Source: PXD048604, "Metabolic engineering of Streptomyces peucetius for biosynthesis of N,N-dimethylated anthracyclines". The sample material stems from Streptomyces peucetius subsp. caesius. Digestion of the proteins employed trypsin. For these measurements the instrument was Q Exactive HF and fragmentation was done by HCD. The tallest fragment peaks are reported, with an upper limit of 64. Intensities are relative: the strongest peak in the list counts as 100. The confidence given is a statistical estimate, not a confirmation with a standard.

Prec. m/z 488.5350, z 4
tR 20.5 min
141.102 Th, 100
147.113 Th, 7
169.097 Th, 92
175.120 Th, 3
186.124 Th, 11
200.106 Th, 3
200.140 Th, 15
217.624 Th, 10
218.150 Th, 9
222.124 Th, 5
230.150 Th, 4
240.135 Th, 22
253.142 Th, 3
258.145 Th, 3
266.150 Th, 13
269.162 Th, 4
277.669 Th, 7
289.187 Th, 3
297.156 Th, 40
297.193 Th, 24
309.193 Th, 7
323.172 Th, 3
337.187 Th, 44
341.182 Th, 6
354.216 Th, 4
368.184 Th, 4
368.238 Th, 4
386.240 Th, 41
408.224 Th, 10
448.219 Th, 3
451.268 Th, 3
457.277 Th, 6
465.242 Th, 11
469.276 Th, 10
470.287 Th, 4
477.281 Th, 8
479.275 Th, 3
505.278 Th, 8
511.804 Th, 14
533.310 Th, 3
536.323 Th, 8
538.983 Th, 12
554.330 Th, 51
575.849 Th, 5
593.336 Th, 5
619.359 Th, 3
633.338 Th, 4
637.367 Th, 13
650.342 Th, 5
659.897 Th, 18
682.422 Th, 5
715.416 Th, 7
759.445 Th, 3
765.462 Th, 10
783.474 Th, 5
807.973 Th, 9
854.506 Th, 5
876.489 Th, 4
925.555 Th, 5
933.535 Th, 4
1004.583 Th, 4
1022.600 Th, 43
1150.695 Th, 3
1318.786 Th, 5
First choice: PAPAPAQPAKPAATKPAPAAK (confidence 99%)
Formula: C89H147N25O24
Calculated monoisotopic mass: 1950.1051 Da
Error: +3.0 ppm
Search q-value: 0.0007
Precursor neutral mass: 1950.111 Da
Stretches of unproven order: P1-A2, P8-A9
Fragment annotation: 141.102 (a2) | 147.113 (y1) | 169.097 (b2) | 200.140 (y2-H2O) | 218.150 (y2) | 230.150 (internal-TK) | 240.135 (internal-APA) | 266.150 (b3) | 277.669 (y6 2+) | 289.187 (y3) | 297.156 (internal-PAQ) | 297.193 (internal-PAK) | 309.193 (a4) | 337.187 (b4) | 341.182 (internal-PAAT) | 386.240 (y4) | 408.224 (internal-PAPAA) | 457.277 (y5) | 469.276 (internal-PAATK) | 477.281 (a6) | 505.278 (b6) | 511.804 (y11 2+) | 536.323 (internal-PAKPAA) | 538.983 (y17 3+) | 554.330 (y6) | 575.849 (y12 2+) | 633.338 (b7) | 659.897 (y14 2+) | 682.422 (y7) | 715.416 (y15-NH3 2+) | 759.445 (y16 2+) | 765.462 (y8-H2O) | 783.474 (y8) | 807.973 (y17 2+) | 854.506 (y9) | 925.555 (y10) | 1004.583 (y11-H2O) | 1022.600 (y11) | 1150.695 (y12) | 1318.786 (y14)